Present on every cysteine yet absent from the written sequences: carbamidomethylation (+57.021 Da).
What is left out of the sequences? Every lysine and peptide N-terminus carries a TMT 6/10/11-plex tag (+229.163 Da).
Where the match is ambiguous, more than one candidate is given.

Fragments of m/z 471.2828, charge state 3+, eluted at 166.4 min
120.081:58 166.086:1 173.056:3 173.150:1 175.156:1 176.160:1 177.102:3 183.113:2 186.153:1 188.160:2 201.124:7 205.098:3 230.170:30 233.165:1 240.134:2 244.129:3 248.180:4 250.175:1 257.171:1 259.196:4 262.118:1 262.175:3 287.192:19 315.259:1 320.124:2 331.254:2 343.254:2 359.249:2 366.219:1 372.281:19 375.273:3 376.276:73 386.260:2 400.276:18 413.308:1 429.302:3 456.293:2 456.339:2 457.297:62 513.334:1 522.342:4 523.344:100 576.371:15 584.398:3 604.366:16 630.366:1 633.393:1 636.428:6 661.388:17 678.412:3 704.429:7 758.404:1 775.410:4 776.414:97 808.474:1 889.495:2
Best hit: GIGFGDIFK
Probability correct: 0.99
Other possibilities: n/a
Mods: only the fixed ones
Chemical formula: C62[13C]8H108N12[15N]2O16
Calculated mass: 1410.8277 Da
Precursor error: -0.8 ppm
Protein match: CD2-associated protein (CD2AP, Q9Y5K6)
Residues: 213-221
Species: Homo sapiens
Precursor neutral mass: 1410.827 Da
Order not fixed by the main ion series: none
Fragment annotation:
y1 +K 376.276
y2 +F 523.344
y2²⁺ 262.175
y3 +I 636.428
y5 +GD 808.474
b1 +G 287.192
b2 +I 400.276
b3 +G 457.297
b4 +F 604.366
b5 +G 661.388
b6 +D 776.414
b7 +I 889.495
y1-NH3 359.249
b6-H2O 758.404
a1 259.196
a2 372.281
a3 429.302
a4 576.371
a5 633.393
internal-GD 173.056
internal-GF-CO 177.102
internal-GF 205.098
internal-GFG 262.118
internal-FGD 320.124
F immonium 120.081
intact tag 230.170

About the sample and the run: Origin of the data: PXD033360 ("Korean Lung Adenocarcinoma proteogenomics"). Organism: Homo sapiens. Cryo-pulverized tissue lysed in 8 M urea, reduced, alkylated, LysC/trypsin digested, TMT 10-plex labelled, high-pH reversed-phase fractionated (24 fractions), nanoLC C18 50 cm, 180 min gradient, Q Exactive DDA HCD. The sample: material: lung tissue; clinical group: never-smoker lung adenocarcinoma without EGFR or ALK alteration; extract: tryptic peptides, high-pH reversed-phase fraction, global proteome; fraction: 20. Digest: trypsin. These are HCD spectra acquired on Q Exactive.